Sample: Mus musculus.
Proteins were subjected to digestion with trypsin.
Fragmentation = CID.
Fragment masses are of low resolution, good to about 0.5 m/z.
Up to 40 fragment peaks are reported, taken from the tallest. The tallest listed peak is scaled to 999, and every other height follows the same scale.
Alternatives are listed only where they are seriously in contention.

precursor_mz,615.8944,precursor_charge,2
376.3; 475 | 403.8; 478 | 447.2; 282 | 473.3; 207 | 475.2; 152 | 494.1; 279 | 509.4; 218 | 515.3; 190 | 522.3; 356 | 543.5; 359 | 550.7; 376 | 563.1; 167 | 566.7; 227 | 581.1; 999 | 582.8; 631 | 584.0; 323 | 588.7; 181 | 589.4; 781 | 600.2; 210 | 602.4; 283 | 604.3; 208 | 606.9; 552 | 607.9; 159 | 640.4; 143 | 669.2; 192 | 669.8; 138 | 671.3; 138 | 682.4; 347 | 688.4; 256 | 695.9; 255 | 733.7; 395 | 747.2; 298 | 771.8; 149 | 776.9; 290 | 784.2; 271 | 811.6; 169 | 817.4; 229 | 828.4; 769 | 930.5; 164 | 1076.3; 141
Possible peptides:
  (+229.16)-AIEQLAK(+229.16)	0.45
  (+229.16)-ALEQIAK(+229.16)	0.45
  (+229.16)-LAELQAK(+229.16)	0.10
Neutral mass: 1229.774 Da
Ions assigned, assuming the first:
376.3; 475 y1 | 403.8; 478 n/a | 447.2; 282 y2 | 473.3; 207 n/a | 475.2; 152 n/a | 494.1; 279 n/a | 509.4; 218 n/a | 515.3; 190 a3 | 522.3; 356 n/a | 543.5; 359 n/a | 550.7; 376 n/a | 563.1; 167 n/a | 566.7; 227 n/a | 581.1; 999 n/a | 582.8; 631 n/a | 584.0; 323 n/a | 588.7; 181 n/a | 589.4; 781 n/a | 600.2; 210 n/a | 602.4; 283 n/a | 604.3; 208 n/a | 606.9; 552 parent-H2O(2+) | 607.9; 159 n/a | 640.4; 143 n/a | 669.2; 192 n/a | 669.8; 138 n/a | 671.3; 138 b4 | 682.4; 347 n/a | 688.4; 256 y4 | 695.9; 255 n/a | 733.7; 395 n/a | 747.2; 298 n/a | 771.8; 149 n/a | 776.9; 290 n/a | 784.2; 271 n/a | 811.6; 169 n/a | 817.4; 229 y5 | 828.4; 769 n/a | 930.5; 164 y6 | 1076.3; 141 n/a